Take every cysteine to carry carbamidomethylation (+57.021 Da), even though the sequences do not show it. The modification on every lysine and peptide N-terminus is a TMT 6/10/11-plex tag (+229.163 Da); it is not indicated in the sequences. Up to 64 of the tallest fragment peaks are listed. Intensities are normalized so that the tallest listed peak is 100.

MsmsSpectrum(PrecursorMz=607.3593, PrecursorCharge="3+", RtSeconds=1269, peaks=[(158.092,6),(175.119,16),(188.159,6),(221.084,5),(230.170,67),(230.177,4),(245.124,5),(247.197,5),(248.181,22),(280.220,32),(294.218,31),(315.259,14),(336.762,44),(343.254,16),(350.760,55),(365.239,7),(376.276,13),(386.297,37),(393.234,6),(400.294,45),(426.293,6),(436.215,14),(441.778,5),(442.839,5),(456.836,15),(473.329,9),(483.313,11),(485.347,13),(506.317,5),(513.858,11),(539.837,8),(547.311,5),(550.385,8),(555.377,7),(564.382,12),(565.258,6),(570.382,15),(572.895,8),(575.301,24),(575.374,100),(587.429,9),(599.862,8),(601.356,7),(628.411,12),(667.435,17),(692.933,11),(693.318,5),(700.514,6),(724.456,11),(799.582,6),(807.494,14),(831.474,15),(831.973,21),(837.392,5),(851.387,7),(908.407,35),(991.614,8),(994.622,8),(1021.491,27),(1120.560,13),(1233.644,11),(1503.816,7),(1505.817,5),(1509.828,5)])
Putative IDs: {"KLVIGGTQESSSR": "99%"}
Chemical formula: C72[13C]8H140N20[15N]2O25; Calculated mass: 1819.0569 Da; Error: -0.5 ppm; Backbone bonds with an ion: 10 of 12; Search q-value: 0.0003; Order not fixed by the main ion series: none
Matched peaks: 158.092 is y1-NH3, 175.119 is y1, 230.170 is intact tag, 245.124 is y2-NH3, 294.218 is b1^2+, 350.760 is b2^2+, 400.294 is b3^2+, 436.215 is y4, 456.836 is b4^2+, 485.347 is b5^2+, 513.858 is b6^2+, 555.377 is b7-H2O^2+, 564.382 is b7^2+, 565.258 is y5, 587.429 is b1, 601.356 is prec-H2O^3+, 628.411 is b8^2+, 692.933 is b9^2+, 693.318 is y6, 700.514 is b2, 799.582 is b3, 851.387 is y8, 908.407 is y9, 1021.491 is y10, 1120.560 is y11, 1233.644 is y12

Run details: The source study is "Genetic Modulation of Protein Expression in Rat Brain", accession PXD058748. Species of origin: Rattus norvegicus. Digestion: trypsin. Run on Orbitrap Fusion, fragmented with HCD.